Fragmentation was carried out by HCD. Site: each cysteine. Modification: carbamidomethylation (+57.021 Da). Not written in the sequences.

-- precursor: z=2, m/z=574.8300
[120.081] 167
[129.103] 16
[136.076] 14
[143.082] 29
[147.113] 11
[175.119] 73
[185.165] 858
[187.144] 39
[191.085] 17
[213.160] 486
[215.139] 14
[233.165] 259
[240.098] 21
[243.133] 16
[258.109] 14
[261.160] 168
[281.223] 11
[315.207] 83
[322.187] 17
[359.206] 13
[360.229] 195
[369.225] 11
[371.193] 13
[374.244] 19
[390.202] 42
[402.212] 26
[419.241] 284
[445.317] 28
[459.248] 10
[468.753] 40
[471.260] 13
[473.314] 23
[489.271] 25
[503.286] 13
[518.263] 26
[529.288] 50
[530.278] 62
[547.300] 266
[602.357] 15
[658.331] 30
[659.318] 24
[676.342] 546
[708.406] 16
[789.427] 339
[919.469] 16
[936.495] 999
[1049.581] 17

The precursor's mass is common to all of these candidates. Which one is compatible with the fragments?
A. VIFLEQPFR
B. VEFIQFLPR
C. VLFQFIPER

Answer A: VIFLEQPFR.

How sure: 99%
Assignments:
m/z 120.081: F immonium
m/z 175.119: y1+
m/z 185.165: a2+
m/z 213.160: b2+
m/z 215.139: int LE-CO
m/z 233.165: int IF-CO
m/z 240.098: int EQ-H2O
m/z 243.133: int LE
m/z 258.109: int EQ
m/z 261.160: int IF
m/z 322.187: y2+
m/z 360.229: b3+
m/z 371.193: int LEQ
m/z 374.244: int IFL
m/z 390.202: int FLE
m/z 402.212: y3-NH3+
m/z 419.241: y3+
m/z 445.317: a4+
m/z 468.753: y7++
m/z 473.314: b4+
m/z 503.286: int IFLE
m/z 518.263: int FLEQ
m/z 529.288: y4-H2O+
m/z 530.278: y4-NH3+
m/z 547.300: y4+
m/z 602.357: b5+
m/z 658.331: y5-H2O+
m/z 659.318: y5-NH3+
m/z 676.342: y5+
m/z 789.427: y6+
m/z 919.469: y7-NH3+
m/z 936.495: y7+
m/z 1049.581: y8+